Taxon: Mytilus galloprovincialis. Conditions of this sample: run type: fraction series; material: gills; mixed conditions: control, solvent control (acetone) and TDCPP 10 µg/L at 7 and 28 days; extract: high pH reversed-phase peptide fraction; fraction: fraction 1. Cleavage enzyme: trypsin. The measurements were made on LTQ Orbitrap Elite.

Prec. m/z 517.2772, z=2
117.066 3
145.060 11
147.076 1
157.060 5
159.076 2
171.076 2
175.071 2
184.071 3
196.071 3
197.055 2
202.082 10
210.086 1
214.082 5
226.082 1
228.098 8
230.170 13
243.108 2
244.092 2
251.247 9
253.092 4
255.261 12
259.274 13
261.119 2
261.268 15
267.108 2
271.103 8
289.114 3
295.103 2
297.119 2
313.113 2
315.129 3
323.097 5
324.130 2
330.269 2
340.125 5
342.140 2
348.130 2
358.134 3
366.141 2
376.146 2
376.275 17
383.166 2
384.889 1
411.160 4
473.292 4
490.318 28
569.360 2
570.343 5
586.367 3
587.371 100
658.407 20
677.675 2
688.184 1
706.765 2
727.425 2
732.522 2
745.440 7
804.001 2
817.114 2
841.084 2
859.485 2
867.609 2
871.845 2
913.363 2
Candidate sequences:
* SGGSSAPNK(tmt) | 99%
PTMs: a TMT 6/10/11-plex tag on K9
Molecular formula: C39[13C]4H73N12[15N]O16
Theoretical neutral mass: 1032.5403 Da
Precursor error: -0.4 ppm
Matched intensity: 64%
Backbone bonds with an ion: 7 of 8
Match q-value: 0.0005
From protein: calcium/calmodulin-dependent protein kinase (MGAL_10B033051, A0A8B6CT41)
Protein positions: 484-492
Organism: Mytilus galloprovincialis
Precursor neutral mass: 1032.540 Da
Peak annotations: a2 (117.066), b2 (145.060), internal SS-28 (147.076), internal SS-18 (157.060), internal SA (159.076), internal SS (175.071), b3-18 (184.071), b3 (202.082), tag ion (230.170), a4 (261.119), b4-18 (271.103), b4 (289.114), b5-18 (358.134), b5 (376.146), y1 (376.275), y2-17 (473.292), y2 (490.318), y3-18 (569.360), y3-17 (570.343), y3 (587.371), y4 (658.407), y5-18 (727.425), y5 (745.440)